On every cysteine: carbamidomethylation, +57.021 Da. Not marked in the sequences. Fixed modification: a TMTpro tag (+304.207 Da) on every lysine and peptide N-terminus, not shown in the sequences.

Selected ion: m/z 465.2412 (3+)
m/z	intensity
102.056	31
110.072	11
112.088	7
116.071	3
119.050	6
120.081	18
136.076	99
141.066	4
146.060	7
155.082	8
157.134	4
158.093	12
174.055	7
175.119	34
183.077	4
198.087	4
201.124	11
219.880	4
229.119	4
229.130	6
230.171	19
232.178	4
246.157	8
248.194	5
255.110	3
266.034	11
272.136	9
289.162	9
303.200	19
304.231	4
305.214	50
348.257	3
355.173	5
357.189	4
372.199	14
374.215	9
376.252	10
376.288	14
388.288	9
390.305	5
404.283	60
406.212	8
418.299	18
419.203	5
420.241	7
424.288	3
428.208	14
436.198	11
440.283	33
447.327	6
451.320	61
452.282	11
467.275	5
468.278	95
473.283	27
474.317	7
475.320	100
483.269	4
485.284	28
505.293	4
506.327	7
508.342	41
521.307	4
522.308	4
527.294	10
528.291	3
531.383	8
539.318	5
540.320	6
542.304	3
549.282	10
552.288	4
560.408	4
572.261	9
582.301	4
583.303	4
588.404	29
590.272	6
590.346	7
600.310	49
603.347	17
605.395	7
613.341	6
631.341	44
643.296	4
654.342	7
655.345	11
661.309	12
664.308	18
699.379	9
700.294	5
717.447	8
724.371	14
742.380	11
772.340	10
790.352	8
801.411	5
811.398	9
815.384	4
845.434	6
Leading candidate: YYVDLM[+15.9949]NR
Confidence: secure
Modifications: oxidation on M6 | Chemical formula: C56[13C]7H97N13[15N]2O18S | Theoretical neutral mass: 1392.7032 Da | Precursor error: -1.0 ppm | Backbone bonds with an ion: 7 of 7 | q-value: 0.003
Assigned peaks: y1 at 175.119 | y2 at 289.162 | y3 at 436.198 | y4 at 549.282 | y5 at 664.308 | b1 at 468.278 | b2 at 631.341 | b4 at 845.434 | y1-NH3 at 158.093 | y2-NH3 at 272.136 | y3-CH4SO at 372.199 | y4-CH4SO at 485.284 | y5-CH4SO at 600.310 | y6-CH4SO at 699.379 | a1 at 440.283 | a2 at 603.347 | imm R-NH3 at 112.088 | imm Y at 136.076 | whole tag at 305.214

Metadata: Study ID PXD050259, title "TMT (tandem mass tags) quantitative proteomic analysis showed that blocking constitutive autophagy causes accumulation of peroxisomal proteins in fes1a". This one is from Arabidopsis thaliana. The proteins were cleaved with trypsin. These are HCD spectra acquired on Q Exactive HF.